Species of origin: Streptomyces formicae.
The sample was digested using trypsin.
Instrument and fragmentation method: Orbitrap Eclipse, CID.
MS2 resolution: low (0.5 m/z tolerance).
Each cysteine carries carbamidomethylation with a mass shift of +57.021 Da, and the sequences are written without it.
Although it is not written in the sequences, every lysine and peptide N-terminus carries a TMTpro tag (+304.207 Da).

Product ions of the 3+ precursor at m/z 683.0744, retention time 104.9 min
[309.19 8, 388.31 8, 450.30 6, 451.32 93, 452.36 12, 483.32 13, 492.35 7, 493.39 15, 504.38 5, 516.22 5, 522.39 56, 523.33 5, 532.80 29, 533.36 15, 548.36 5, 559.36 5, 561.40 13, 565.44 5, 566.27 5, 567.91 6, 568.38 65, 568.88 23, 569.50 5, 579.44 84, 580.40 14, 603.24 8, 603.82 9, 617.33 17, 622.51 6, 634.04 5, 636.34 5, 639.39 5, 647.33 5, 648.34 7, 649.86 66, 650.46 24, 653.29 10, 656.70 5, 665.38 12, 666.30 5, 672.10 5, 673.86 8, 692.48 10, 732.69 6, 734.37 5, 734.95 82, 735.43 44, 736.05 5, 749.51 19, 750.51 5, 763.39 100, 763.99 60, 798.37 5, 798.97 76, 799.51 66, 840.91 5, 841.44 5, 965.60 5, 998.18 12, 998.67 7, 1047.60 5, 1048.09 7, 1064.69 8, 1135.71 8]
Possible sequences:
1. TAVLEFVAYGLGAK	near certain
Calculated monoisotopic mass: 2046.2011 Da
Explained intensity: 62%
Cleavages seen: 8 of 13
Taxon: Streptomyces formicae
Residues whose order the peaks leave open: T1-F6
Fragment annotation: 451.32 is y1 | 522.39 is y2 | 579.44 is y3 | 692.48 is y4 | 749.51 is y5 | 492.35 is y7(2+) | 965.60 is b6 | 1064.69 is b7 | 532.80 is b7(2+) | 1135.71 is b8 | 568.38 is b8(2+) | 649.86 is b9(2+) | 734.95 is b11(2+) | 763.39 is b12(2+) | 798.97 is b13(2+) | 504.38 is y2-H2O | 561.40 is y3-H2O | 548.36 is a3 | 483.32 is b6(2+) or y7-H2O(2+) | 452.36 is y1 M+1 | 523.33 is y2 M+1 | 580.40 is y3 M+1 | 750.51 is y5 M+1